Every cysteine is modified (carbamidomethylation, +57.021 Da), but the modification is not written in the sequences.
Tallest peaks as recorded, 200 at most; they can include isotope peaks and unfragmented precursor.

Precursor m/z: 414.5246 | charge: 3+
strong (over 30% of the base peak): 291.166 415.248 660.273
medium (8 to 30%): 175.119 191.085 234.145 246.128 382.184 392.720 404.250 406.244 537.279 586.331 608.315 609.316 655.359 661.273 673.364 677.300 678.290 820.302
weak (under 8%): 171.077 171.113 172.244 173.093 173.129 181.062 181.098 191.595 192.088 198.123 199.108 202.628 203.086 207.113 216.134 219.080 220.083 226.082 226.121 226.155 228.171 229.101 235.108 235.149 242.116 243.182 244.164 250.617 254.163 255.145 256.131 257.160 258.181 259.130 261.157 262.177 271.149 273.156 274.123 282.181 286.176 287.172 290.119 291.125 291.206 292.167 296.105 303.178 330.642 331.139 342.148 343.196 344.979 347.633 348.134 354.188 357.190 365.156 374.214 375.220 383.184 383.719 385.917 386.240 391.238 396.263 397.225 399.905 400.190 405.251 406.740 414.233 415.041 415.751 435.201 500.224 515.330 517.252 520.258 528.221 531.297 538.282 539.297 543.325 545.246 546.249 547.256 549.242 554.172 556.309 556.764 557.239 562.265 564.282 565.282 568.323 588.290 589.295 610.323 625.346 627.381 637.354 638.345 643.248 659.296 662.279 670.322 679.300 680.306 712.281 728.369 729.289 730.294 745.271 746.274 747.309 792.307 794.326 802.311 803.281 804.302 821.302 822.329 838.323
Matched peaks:
- b3-H2O^2, 191.595
- y4^2, 202.628
- y2-H2O, 216.134
- b2-H2O, 226.082
- y2, 234.145
- y2 iso1, 235.149
- y3-H2O, 273.156
- y3, 291.166
- y3 iso1, 292.167
- b5-H2O^2, 330.642
- b3-H2O, 382.184
- b3-H2O iso1, 383.184
- y4-H2O, 386.240
- b3, 400.190
- y4, 404.250
- y4 iso1, 405.251
- internal RYD, 435.201
- b4-H2O, 545.246
- b4-H2O iso1, 546.249
- b4-H2O iso2, 547.256
- internal NRYD, 549.242
- y9^2, 556.764
- y5, 564.282
- y5 iso1, 565.282
- b5-H2O, 660.273
- b5-H2O iso1, 661.273
- b5-H2O iso2, 662.279
- b5, 678.290
- b6-H2O, 820.302
- b6-H2O iso1, 821.302
- b6, 838.323
Peptide: ENRYDCLGSK (99%)
PTMs: only the fixed ones | Chemical formula: C50H80N16O19S | Monoisotopic mass: 1240.5506 Da | Precursor mass error: +1.1 ppm | Explained intensity: 30% | Bonds covered: 6 of 9 | Source protein: Outer dense fiber protein 1 (ODF1, M3YUL5) | Position in protein: 154-163

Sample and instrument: Origin (species): Mustela nigripes. The sample: material: semen (pooled by diet group); method: C18 nanoLC 60 min, Orbitrap Exploris 480, data-dependent acquisition. enzyme=trypsin.